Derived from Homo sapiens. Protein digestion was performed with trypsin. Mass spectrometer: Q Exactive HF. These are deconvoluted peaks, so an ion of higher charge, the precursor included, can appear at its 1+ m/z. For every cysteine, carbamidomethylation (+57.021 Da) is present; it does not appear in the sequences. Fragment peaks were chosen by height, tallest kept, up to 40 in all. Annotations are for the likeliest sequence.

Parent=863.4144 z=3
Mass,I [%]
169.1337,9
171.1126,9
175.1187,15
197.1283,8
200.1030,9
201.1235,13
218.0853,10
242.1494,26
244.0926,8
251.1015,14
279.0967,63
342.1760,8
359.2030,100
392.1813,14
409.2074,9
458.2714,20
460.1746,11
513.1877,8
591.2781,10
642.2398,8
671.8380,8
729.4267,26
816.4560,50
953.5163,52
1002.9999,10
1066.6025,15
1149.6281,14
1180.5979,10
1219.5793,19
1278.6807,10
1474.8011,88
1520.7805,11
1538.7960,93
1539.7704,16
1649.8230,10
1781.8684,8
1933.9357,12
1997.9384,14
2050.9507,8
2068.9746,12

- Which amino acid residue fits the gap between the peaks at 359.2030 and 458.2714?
  Peak-to-peak difference 99.0684; matches valine (V), residue mass 99.0684.

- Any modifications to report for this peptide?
  The answer is yes: oxidation on M13.

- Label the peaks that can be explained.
  int PV-CO = 169.1337; y1 = 175.1187; int PV = 197.1283; int QA = 200.1030; int IQ = 242.1494; int NE = 244.0926; a2 = 251.1015; b2 = 279.0967; y3-NH3 = 342.1760; y3 = 359.2030; b3 = 392.1813; y4 = 458.2714; b5 = 591.2781; y12^2 = 671.8380; y7 = 729.4267; y8 = 816.4560; y9 = 953.5163; y10 = 1066.6025; y11-CH4SO = 1149.6281; y12-CH4SO = 1278.6807; y14-CH4SO = 1474.8011; y14-H2O = 1520.7805; y14 = 1538.7960; y15-H2O = 1649.8230; y16 = 1781.8684; y18 = 1997.9384; y19 = 2068.9746

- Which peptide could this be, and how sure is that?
  YDIQATDNEPVEM(+15.99)LHSGTLVPSR
Match probability: 0.99
Lower-ranked matches: n/a

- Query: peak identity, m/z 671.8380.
  The ion at m/z 671.8380 is y12^2, corresponding to the last 12 residues (EMLHSGTLVPSR), charge 2+.

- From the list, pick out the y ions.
  y1, y3, y4, y7, y8, y9, y10, y12, y14, y16, y18 and y19.

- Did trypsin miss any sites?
  No, none.

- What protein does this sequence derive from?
  1,25-dihydroxyvitamin D(3) 24-hydroxylase, mitochondrial (CYP24A1, Q07973), residues 483 to 505.